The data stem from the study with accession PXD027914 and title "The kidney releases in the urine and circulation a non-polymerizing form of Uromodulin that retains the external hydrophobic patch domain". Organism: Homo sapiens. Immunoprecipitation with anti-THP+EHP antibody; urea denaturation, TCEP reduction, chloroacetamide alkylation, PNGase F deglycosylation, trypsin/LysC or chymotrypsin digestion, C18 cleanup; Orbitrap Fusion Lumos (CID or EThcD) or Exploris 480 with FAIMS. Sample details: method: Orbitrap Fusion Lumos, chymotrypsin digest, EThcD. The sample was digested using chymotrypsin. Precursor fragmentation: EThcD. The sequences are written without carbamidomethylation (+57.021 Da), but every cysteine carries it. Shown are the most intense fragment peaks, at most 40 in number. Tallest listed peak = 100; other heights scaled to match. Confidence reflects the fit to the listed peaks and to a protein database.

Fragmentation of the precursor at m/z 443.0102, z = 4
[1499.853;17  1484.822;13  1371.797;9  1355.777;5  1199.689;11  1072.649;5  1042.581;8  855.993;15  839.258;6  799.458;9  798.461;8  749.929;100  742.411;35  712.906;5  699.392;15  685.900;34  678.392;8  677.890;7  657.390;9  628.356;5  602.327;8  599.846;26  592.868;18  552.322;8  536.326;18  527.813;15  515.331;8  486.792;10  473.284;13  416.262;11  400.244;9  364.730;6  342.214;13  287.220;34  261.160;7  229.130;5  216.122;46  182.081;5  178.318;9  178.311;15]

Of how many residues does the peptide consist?
Length: 15 residues.

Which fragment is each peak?
416.26 = y3 +QRL; 473.28 = y4 +G; 602.33 = y5 +E; 685.90 = y12++; 400.24 = z3 +QRL; 699.39 = z6 +LEG; 798.46 = z7 +V; 1042.58 = z9 +FP; 599.85 = z10++ +R; 628.36 = z11++ +G; 677.89 = z12++ +V; 742.41 = z13++ +E; 527.81 = b9++; 287.22 = c2 +RI; 515.33 = c4 +EV; 364.73 = c6++ +GR; 486.79 = c8++ +FP; 536.33 = c9++ +V; 592.87 = c10++ +L; 657.39 = c11++ +E; 749.93 = c13++ +GQ; 552.32 = c14+++ +R; 1199.69 = z10+H; 1355.78 = z12+H; 1484.82 = z13+H; 678.39 = z12++ M+1

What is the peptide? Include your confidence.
{"RIEVGRFPVLEGQRL": 0.99}

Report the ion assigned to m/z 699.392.
Assignment for m/z 699.392: z6, i.e. the last 6 residues (LEGQRL), charge 1+.

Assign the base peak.
At m/z 749.929 the ion is c13++, which denotes the first 13 residues (RIEVGRFPVLEGQ), charge 2+.

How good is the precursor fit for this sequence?
The m/z calculates to 443.0100, so the error is +0.5 ppm.